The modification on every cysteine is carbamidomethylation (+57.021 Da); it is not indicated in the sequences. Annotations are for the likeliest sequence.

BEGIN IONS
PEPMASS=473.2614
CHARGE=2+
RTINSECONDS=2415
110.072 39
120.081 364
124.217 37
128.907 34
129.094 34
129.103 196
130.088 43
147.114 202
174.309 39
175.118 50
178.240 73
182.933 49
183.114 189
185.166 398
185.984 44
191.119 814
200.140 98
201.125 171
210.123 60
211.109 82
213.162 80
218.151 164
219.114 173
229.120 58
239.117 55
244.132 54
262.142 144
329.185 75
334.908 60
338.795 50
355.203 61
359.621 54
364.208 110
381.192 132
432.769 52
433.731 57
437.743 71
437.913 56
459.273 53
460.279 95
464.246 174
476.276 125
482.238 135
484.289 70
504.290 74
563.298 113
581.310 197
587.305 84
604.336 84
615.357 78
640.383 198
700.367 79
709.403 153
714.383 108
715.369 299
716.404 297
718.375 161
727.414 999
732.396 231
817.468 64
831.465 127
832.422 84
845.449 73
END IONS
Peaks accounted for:
- y1 +K, 147.114
- y4 +HTV, 484.289
- y6 +GV, 640.383
- y7 +S, 727.414
- y7²⁺, 364.208
- y8²⁺ +F, 437.743
- b2 +AF, 219.114
- y1-H2O, 129.103
- y1-NH3, 130.088
- y7-H2O, 709.403
- y7-H2O²⁺, 355.203
- a2, 191.119
- internal SGV, 244.132
- internal SGVH, 381.192
- Imm-H, 110.072
- Imm-F, 120.081
Proposed sequence: AFSGVHTVK - almost certain, 98%
Modifications: none
Molecular formula: C43H68N12O12
Theoretical neutral mass: 944.5080 Da
Explained intensity: 42%
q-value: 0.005
Protein: protein-synthesizing GTPase (eif-2gamma, Q95XR0)
Observed mass: 944.508 Da

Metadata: In terms of species, the sample is from Caenorhabditis elegans. Recorded for this sample: material: whole body; genotype: wild type; treatment: Pseudomonas lurida MYb11; time: 12 h post L4 (young adult); medium: peptone-free medium plates. The sample was digested using trypsin. Setup: Orbitrap Fusion Lumos, HCD.